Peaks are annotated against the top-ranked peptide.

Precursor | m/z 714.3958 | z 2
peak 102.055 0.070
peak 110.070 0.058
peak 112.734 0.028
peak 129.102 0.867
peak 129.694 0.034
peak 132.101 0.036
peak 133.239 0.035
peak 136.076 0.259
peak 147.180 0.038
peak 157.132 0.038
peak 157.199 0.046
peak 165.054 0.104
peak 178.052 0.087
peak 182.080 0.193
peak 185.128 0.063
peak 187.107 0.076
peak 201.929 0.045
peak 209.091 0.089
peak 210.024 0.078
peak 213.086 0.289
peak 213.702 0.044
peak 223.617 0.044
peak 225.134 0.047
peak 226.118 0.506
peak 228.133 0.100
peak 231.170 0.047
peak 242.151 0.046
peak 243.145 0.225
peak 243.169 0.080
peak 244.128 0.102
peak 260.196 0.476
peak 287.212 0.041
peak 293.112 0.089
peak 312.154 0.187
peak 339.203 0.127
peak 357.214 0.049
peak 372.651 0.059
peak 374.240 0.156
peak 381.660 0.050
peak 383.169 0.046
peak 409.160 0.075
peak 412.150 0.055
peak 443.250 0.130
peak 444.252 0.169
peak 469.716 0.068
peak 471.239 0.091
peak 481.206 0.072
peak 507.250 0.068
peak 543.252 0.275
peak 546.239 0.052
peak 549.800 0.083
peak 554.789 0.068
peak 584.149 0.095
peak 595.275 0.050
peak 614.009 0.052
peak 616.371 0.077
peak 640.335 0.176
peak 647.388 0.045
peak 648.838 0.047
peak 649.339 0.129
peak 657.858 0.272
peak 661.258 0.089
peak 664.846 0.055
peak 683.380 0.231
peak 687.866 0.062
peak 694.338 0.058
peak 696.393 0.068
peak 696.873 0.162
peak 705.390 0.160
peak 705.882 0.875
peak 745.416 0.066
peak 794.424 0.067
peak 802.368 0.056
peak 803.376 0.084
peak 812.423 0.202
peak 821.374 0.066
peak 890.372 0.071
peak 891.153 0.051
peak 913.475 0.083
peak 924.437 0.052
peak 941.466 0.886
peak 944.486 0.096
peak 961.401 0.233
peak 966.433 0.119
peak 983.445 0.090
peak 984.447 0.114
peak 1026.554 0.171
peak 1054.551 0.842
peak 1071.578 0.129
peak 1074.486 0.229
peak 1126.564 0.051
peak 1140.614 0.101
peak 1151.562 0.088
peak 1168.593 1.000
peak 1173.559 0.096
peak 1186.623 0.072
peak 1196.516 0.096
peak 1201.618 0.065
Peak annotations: 1168.593 is b10 | 941.466 is b8 | 705.882 is precursor-NH3++ | 1054.551 is b9 | 260.196 is y2 | 657.858 is y11++ | 683.380 is b6 | 243.145 is int NK | 812.423 is b7 | 640.335 is b11-NH3++ | 1026.554 is a9 | 705.390 is precursor-H2O++ | 374.240 is y3 | 649.339 is y11-NH3++ | 228.133 is int LN | 471.239 is b8++ | 1151.562 is b10-NH3 | 913.475 is a8 | 243.169 is y2-NH3 | 616.371 is y5 | 102.055 is imm E | 794.424 is b7-H2O | 745.416 is y6 | 185.128 is b2 | 924.437 is b8-NH3 | 357.214 is y3-NH3 | 648.838 is b11++ | 157.132 is a2 | 132.101 is y1
Best hit: LAIRNDEELNKL (99%)
PTMs: none | Error: -0.7 ppm | Cleavages seen: 8 of 11 | Precursor neutral mass: 1426.777 Da | Specificity: one end was not made by the enzyme | Order taken from the database: I3-D6

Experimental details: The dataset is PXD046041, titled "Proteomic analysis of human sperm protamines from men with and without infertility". The sample is from Homo sapiens. Sample conditions: material: sperm; extract: acid-extracted protamines, gel bands of protamine 1 and 2. Peptides were generated by digestion with chymotrypsin. MS instrument: Orbitrap Fusion Lumos.